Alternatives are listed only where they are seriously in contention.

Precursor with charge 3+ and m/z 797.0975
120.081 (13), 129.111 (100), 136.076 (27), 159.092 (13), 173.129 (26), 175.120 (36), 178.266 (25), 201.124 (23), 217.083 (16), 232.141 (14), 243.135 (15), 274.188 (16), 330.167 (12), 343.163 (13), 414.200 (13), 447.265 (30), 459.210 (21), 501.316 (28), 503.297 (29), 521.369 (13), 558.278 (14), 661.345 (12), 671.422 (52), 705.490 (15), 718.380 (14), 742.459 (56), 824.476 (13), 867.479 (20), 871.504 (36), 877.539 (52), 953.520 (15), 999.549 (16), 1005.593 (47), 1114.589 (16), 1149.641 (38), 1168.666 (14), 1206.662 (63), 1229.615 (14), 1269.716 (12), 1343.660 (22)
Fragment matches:
y(1) 175.120
y(7) 824.476
y(8) 953.520
y(10) 1149.641
y(11) 1206.662
b(2) 217.083
b(3) 330.167
b(4) 459.210
b(5) 558.278
int. IND 343.163
int. AIND 414.200
Candidates, best first:
#1 TDIEVVAINDLGPVETNAHLLR, probability 0.90
Error: +2.4 ppm
Intensity explained: 25%
Cleavages seen: 9 of 21
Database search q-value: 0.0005
Protein: Glyceraldehyde-3-phosphate dehydrogenase (gap, Q2K4I4)
Position in protein: 27-48
Taxon: Rhizobium etli
Observed mass: 2388.271 Da
Stretches of unproven order: T1-D2, V6-L11, P13-V14, T16-L21

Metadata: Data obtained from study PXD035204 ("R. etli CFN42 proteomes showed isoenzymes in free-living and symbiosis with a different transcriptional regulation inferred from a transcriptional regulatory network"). Source organism: Rhizobium etli CFN 42. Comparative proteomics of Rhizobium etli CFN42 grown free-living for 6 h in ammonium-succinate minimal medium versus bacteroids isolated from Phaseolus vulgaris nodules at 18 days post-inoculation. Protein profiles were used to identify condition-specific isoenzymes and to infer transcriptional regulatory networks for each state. For digestion, trypsin was used. Run on LTQ, fragmented with HCD.